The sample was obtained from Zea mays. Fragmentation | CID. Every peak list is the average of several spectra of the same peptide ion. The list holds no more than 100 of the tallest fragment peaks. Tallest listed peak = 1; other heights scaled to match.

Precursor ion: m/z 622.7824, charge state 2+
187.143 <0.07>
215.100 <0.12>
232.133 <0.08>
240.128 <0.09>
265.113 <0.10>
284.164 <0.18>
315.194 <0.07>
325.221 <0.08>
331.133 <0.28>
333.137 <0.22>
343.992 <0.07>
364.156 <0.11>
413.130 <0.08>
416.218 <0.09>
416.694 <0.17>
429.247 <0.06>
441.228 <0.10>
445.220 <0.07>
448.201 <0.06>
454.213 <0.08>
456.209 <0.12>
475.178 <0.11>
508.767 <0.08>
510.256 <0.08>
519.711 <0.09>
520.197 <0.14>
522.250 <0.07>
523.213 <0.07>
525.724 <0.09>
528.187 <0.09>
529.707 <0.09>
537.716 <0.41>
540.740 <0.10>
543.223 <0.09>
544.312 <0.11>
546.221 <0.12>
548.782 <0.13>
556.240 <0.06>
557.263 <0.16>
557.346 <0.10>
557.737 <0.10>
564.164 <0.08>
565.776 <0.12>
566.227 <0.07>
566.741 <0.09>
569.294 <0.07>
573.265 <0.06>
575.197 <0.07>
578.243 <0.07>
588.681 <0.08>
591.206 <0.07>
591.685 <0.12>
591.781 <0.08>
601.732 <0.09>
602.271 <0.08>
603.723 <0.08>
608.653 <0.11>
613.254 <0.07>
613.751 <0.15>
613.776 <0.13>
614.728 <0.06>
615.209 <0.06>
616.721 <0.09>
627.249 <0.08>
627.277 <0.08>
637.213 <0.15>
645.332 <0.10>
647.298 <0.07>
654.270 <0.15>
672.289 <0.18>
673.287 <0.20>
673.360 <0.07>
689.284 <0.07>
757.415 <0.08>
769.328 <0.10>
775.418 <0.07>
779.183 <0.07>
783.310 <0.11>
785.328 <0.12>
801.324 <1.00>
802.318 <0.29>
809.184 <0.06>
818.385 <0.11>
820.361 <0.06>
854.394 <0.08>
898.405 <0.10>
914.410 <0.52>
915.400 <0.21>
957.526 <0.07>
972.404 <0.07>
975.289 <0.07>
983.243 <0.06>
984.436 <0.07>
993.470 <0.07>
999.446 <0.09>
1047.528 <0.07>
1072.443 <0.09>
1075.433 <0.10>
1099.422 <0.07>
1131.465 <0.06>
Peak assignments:
y2 +HK 284.164
y4 +GN(+0.98) 456.209
y5 +T 557.263
y6 +D 672.289
y7 +E 801.324
y8 +I 914.410
y9^2 +C(+57.02) 537.716
y10 +G 1131.465
y10^2 566.227
b3 +LGC(+57.02) 331.133
b5 +IE 573.265
y6-H2O 654.270
y7-H2O 783.310
y10-NH3^2 557.737
b10-H2O^2 540.740
precursor-H2O^2 613.776
y7 isotope 802.318
y8 isotope 915.400
Call: LGC(+57.02)IEDTGN(+0.98)HK, probability 99%
Mods: carbamidomethylation on C3 and deamidation on N9; Molecular formula: C50H81N15O20S; Monoisotopic mass: 1243.5503 Da; Share of listed intensity explained: 36%; Bond coverage: 8 of 10; Order not shown by the fragments: G8-N9, H10-K11